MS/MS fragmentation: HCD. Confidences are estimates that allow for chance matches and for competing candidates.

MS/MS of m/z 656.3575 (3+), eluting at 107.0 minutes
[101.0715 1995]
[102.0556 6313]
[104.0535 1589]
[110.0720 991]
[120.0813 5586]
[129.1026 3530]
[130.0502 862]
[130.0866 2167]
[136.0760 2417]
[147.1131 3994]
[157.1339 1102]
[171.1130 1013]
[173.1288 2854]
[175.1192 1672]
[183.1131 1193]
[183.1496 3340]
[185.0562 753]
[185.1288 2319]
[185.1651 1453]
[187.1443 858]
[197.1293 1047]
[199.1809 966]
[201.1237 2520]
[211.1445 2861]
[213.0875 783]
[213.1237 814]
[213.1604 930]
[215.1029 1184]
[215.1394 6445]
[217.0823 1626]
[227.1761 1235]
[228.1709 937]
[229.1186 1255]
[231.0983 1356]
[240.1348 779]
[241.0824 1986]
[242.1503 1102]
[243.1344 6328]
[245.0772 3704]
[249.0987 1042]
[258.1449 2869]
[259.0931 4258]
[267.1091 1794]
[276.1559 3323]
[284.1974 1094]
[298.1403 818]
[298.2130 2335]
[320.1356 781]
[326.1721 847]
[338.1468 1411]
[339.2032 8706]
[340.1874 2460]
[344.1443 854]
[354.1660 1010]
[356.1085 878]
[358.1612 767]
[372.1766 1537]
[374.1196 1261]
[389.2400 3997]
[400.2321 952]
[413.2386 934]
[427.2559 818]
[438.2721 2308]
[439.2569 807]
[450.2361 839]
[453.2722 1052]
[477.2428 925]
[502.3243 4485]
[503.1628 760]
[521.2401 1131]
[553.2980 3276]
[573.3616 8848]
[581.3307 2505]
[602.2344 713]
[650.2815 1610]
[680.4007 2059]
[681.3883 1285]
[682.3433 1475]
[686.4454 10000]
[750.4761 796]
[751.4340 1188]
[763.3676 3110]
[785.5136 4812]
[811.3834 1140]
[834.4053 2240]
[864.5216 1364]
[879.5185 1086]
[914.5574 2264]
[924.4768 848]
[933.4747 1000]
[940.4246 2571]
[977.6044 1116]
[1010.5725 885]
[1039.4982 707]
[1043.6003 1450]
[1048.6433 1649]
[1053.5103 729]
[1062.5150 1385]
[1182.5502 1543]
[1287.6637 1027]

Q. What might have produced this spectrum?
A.
1. IEPLQVDEEEVLALLEK (confidence 99%)

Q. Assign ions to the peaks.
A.
147.11 → y1
276.16 → y2
389.24 → y3
502.32 → y4
573.36 → y5
686.45 → y6
785.51 → y7
914.56 → y8
1043.60 → y9
1287.66 → y11
243.13 → b2
340.19 → b3
453.27 → b4
581.33 → b5
680.40 → b6
924.48 → b8
1053.51 → b9
1182.55 → b10
129.10 → y1-H2O
130.09 → y1-NH3
258.14 → y2-H2O
215.14 → a2
284.20 → internal VLA
298.21 → internal LAL
339.20 → internal PLQ
344.14 → internal VDE
356.11 → internal DEE-H2O
358.16 → internal EEV
374.12 → internal DEE
413.24 → internal EVLA
427.26 → internal ALLE
438.27 → internal PLQV
503.16 → internal DEEE
553.30 → internal PLQVD
682.34 → internal PLQVDE
101.07 → immonium Q
102.06 → immonium E